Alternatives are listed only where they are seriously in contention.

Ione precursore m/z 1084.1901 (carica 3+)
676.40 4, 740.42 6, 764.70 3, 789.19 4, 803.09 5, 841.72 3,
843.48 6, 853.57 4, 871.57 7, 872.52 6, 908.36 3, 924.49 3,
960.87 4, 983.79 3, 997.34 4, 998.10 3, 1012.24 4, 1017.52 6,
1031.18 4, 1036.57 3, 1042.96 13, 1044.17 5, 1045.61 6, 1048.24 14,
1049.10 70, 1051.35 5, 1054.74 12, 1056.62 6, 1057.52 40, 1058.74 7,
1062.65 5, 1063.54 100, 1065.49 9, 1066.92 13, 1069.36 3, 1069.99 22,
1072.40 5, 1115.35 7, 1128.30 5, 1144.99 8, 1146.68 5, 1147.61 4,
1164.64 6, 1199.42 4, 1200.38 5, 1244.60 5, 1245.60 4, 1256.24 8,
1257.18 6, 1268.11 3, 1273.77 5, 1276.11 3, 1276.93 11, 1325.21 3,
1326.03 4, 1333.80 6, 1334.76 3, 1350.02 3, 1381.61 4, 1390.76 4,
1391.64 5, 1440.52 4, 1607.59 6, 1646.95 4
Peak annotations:
803.09: b16²⁺
853.57: y7
908.36: b18²⁺
1049.10: y18²⁺
1054.74: b11
1256.24: b24²⁺
1273.77: y11
1333.80: y24²⁺
1646.95: y14
Putative peptide: TTGIVLDSGDGVTHNVPIYEGYALPHAIM[Oxidation]R with a calcium ion in place of two protons (+37.947 Da); the site is not settled - 20% / TTGIVLDSGDGVTHNVPIYEGYALP[Oxidation]HAIMR and a calcium ion in place of two protons (+37.947 Da), position not fixed by the fragments - 15%
Precursor neutral mass: 3249.548 Da

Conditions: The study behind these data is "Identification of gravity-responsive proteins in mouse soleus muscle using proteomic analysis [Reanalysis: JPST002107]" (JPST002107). Organism(s): Mus musculus. The sample: strain: C57BL/6J; material: soleus muscle; treatment: hypergravity. Peptides were produced with trypsin as the protease. Note that the instrument was LTQ Orbitrap Elite. Fragment masses are of low resolution, good to about 0.5 m/z.